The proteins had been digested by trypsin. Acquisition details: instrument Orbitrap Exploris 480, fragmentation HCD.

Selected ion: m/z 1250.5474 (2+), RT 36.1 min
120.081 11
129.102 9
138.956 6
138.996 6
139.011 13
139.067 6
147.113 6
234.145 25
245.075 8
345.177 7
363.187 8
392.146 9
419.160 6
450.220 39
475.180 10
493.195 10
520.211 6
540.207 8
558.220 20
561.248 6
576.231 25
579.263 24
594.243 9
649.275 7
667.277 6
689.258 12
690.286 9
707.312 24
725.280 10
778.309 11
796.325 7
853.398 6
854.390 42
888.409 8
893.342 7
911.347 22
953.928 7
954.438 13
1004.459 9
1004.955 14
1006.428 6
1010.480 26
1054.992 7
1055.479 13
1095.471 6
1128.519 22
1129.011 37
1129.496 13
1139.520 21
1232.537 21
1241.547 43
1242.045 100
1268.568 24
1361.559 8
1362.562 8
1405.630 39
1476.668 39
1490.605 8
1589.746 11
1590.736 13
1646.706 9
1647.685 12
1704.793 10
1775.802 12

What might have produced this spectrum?
EDFTTMADIAHEEGVFQESESK
Conf.: near certain

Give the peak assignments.
120.08 (immonium F), 129.10 (y1-H2O), 147.11 (y1), 234.15 (y2), 245.08 (b2), 345.18 (y3-H2O), 363.19 (y3), 392.15 (b3), 419.16 (TMAD internal), 450.22 (y4), 475.18 (b4-H2O), 493.20 (b4), 561.25 (y5-H2O), 576.23 (b5-H2O), 579.26 (y5), 594.24 (b5), 690.29 (y6-NH3), 707.31 (y6), 725.28 (b6), 778.31 (b7-H2O), 796.33 (b7), 854.39 (y7), 888.41 (y16^2+), 893.34 (b8-H2O), 911.35 (b8), 953.93 (y17^2+), 954.44 (y17^2+ isotope), 1004.46 (y18^2+), 1004.96 (y18^2+ isotope), 1006.43 (b9-H2O), 1010.48 (y9), 1054.99 (y19^2+), 1095.47 (b10), 1128.52 (y20^2+), 1129.01 (y20^2+ isotope), 1139.52 (y10), 1232.54 (b11), 1241.55 (precursor-H2O^2+), 1242.05 (precursor-NH3^2+), 1268.57 (y11), 1361.56 (b12), 1362.56 (b12 isotope), 1405.63 (y12), 1476.67 (y13), 1490.61 (b13), 1589.75 (y14), 1590.74 (y14 isotope), 1646.71 (b15), 1704.79 (y15), 1775.80 (y16)

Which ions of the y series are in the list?
y1, y2, y3, y4, y5, y6, y7, y9, y10, y11, y12, y13, y14, y15, y16, y17, y18, y19 and y20.